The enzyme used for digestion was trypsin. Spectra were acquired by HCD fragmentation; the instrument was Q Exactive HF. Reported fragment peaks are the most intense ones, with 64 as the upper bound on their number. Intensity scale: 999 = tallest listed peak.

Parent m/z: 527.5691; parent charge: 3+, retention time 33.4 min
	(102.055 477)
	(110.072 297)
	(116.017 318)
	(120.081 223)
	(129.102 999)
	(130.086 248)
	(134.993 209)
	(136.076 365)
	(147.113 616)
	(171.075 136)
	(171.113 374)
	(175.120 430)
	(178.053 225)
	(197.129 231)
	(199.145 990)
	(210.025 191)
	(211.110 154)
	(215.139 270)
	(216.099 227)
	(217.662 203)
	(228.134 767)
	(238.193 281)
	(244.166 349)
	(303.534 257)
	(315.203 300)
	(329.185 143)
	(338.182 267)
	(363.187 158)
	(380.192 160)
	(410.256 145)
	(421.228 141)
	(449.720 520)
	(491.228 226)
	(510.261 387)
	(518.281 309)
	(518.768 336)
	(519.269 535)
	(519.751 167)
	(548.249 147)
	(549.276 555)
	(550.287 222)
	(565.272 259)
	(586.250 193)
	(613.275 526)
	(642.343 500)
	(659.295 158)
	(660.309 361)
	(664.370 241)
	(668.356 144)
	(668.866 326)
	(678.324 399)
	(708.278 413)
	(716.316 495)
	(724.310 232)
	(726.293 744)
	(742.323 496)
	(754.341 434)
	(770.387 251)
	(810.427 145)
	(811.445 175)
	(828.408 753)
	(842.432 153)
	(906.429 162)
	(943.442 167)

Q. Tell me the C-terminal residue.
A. Arginine (R)

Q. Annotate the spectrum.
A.
* 726.293 = b6
* 549.276 = y4-CH4SO
* 613.275 = y4
* 742.323 = y5
* 102.055 = a1
* 175.120 = y1
* 708.278 = b6-H2O
* 678.324 = y5-CH4SO
* 136.076 = Imm-Y
* 110.072 = Imm-H
* 215.139 = a2
* 338.182 = y2
* 724.310 = y5-H2O
* 491.228 = b4-H2O
* 380.192 = b3
* 548.249 = b5-H2O

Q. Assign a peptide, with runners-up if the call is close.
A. ELHEGC[+57.0215]IEQM[+15.9949]YR
P(correct): 0.99
Other candidates: none close